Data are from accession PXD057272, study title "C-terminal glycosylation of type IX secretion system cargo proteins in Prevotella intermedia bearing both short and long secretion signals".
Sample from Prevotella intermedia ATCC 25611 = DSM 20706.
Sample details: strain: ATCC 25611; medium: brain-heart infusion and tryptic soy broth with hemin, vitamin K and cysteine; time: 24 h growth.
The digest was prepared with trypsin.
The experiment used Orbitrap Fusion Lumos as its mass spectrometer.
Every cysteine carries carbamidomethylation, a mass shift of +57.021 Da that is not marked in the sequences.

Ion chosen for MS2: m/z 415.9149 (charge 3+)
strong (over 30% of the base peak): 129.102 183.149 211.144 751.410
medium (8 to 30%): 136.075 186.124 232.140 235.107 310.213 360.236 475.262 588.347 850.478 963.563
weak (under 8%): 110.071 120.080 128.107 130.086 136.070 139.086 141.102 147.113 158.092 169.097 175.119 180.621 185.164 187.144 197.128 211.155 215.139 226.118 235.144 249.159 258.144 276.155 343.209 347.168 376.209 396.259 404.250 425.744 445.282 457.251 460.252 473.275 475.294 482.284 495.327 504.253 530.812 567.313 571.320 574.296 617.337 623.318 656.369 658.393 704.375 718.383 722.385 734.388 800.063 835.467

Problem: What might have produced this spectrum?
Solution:
- GKPLVYLDGRK	very high, 99%

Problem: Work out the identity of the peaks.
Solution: y1-H2O+ 129.10, y1-NH3+ 130.09, Imm-Y 136.08, y1+ 147.11, b2-NH3+ 169.10, y3++ 180.62, b2+ 186.12, PLV internal 310.21, y3-NH3+ 343.21, y3+ 360.24, y6++ 376.21, b4+ 396.26, y7++ 425.74, y4-H2O+ 457.25, y8-H2O++ 473.28, y4+ 475.26, y8++ 482.28, b5+ 495.33, y9++ 530.81, y5-NH3+ 571.32, y5+ 588.35, b6+ 658.39, y6-NH3+ 734.39, y6+ 751.41, y7+ 850.48, y8+ 963.56

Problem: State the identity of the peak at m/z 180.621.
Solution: The peak at m/z 180.621 is y3++: the last 3 residues (GRK), charge 2+.

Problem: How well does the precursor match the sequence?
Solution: From the calculated m/z, 415.9153, an error of -1.0 ppm follows.

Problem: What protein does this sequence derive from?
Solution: TonB-dependent receptor (CTM50_06035, A0A2D3NB87), residues 163 to 173 (shared; other genes: 7).